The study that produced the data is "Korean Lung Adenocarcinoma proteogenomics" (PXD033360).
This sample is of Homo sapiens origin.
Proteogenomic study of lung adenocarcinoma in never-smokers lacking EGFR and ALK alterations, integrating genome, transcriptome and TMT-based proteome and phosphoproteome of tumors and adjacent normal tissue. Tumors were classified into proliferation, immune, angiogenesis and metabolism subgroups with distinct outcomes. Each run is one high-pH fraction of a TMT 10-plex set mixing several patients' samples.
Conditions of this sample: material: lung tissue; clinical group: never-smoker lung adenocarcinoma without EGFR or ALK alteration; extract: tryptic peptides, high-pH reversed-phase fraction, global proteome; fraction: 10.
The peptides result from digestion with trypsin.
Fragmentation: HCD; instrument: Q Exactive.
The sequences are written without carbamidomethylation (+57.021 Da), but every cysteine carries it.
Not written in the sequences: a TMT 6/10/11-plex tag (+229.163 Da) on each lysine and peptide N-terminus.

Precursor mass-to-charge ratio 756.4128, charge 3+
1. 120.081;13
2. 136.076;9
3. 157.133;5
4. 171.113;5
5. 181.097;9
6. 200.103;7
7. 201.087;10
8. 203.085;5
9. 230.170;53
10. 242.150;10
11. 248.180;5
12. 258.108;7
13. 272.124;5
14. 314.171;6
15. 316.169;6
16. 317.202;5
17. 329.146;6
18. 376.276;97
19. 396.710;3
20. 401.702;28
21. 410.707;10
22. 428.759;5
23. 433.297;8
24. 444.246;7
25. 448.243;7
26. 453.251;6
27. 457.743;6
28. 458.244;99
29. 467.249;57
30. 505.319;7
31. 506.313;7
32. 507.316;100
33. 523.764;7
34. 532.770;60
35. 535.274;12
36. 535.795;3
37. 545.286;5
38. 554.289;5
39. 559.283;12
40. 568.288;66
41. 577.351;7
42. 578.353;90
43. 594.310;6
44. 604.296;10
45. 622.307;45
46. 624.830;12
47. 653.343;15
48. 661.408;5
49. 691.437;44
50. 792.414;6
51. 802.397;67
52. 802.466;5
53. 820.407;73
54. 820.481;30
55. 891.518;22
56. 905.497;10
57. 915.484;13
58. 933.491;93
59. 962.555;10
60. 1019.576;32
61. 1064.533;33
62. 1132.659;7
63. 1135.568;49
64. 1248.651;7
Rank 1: SMSSPTIMAIGAAELAMK
Certainty: 99%
PTMs: only the fixed ones
Error: +1.1 ppm
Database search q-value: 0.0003
Protein: 3-oxoacyl-[acyl-carrier-protein] synthase, mitochondrial (OXSM, Q9NWU1)
Position in protein: 114-131
Neutral mass: 2266.217 Da
Order taken from the database: P5-T6
Assignments: int IG = 171.113 | int GAA = 200.103 | int AE = 201.087 | int MA = 203.085 | intact tag = 230.170 | int AIG = 242.150 | int SSP = 272.124 | int AEL = 314.171 | int IMA = 316.169 | b1 = 317.202 | int GAAE = 329.146 | y1 = 376.276 | b2 = 448.243 | y2 = 507.316 | b3 = 535.274 | y3 = 578.353 | a4 = 594.310 | b4-H2O = 604.296 | b4 = 622.307 | y4 = 691.437 | a6 = 792.414 | b6-H2O = 802.397 | y5-H2O = 802.466 | b6 = 820.407 | y5 = 820.481 | y6 = 891.518 | a7 = 905.497 | b7-H2O = 915.484 | b7 = 933.491 | y7 = 962.555 | y8 = 1019.576 | b8 = 1064.533 | y9 = 1132.659 | b9 = 1135.568 | b10 = 1248.651